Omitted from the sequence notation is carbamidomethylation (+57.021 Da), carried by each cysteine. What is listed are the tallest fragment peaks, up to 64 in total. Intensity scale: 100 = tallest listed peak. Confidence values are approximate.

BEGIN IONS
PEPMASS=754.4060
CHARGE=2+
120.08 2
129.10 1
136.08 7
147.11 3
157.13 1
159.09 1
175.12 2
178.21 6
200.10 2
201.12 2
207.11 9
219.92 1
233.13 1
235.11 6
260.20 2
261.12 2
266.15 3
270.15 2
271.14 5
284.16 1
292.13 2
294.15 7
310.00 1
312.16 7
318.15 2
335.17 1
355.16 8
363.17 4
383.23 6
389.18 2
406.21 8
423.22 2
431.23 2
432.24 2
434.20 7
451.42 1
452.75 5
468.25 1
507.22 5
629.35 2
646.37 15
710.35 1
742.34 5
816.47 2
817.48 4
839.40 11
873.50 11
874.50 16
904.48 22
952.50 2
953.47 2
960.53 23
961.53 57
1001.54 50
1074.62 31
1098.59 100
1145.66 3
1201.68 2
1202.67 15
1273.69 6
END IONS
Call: AYAGAISGGLPNIFR via the M+1 peak [very likely]; else QYVRVVQQVNM[Oxidation]K [long shot]
Another sequence also explains some of the peaks.
PTMs: none
Formula: C69H107N19O19
Intensity explained: 35%
Observed mass: 1506.797 Da (M+1 peak)
Fragment ions for the first candidate: y9 13C at 961.53, y9 at 960.53, y8 13C at 874.50, y5 at 646.37, y8 at 873.50, a2 at 207.11, a5 at 406.21, b5 at 434.20, imm(Y) at 136.08, b2 at 235.11, y7 13C at 817.48, b4 at 363.17, y7 at 816.47, y1 at 175.12, y12 at 1201.68, imm(F) at 120.08, a4 at 335.17

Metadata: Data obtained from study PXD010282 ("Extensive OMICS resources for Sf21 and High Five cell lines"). The study covers Spodoptera frugiperda and Trichoplusia ni. Recorded for this sample: strain: High Five; material: cells; extract: tryptic peptides, high pH reversed-phase prefractionated; method: MaxQuant Andromeda peak list, HCD FTMS. Digested with trypsin. Charge deconvolution was applied to those fragments whose charge was readable.